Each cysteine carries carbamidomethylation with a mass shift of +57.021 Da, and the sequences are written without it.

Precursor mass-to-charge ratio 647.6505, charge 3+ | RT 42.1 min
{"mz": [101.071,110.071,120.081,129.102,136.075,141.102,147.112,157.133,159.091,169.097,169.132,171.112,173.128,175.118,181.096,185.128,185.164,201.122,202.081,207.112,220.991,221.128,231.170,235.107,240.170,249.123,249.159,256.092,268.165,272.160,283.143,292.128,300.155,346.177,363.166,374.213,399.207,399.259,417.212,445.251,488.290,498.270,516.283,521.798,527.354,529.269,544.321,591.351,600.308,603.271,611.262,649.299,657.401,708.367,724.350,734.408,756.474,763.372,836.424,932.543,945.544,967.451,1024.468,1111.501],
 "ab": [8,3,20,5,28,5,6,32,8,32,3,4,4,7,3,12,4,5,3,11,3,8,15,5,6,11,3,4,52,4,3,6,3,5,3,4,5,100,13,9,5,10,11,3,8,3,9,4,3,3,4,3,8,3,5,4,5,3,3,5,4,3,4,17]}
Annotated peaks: 175.118 y1, 374.213 y3, 445.251 y4, 544.321 y5, 657.401 y6, 756.474 y7, 708.367 y13-H2O²⁺, 256.092 b3-H2O, 101.071 immonium Q, 136.075 immonium Y
Match: DSAAYQYGDDVVIVAAQR (fairly high, 90%)
PTMs: none
Molecular formula: C84H129N23O30
Calculated mass: 1939.9276 Da
Error: +1.1 ppm
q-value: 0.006
Organism: Arabidopsis thaliana
Order not shown by the fragments: D1-V11, A16-Q17
Likely also present: AISGGWLDDSFK (2+, m/z 648.32): 147.112 y1, 185.128 b2, 272.160 b3, 611.262 y5, 724.350 y6, 967.451 y8, 1024.468 y9, 1111.501 y10

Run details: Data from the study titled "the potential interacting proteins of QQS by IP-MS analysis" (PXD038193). organism=Arabidopsis thaliana. Experimental condition: material: anthers; time: flower stage 12-15; genotype: wild type; extract: anti-FLAG immunoprecipitation. The protease here was trypsin. The instrument was LTQ, and the fragmentation method was HCD.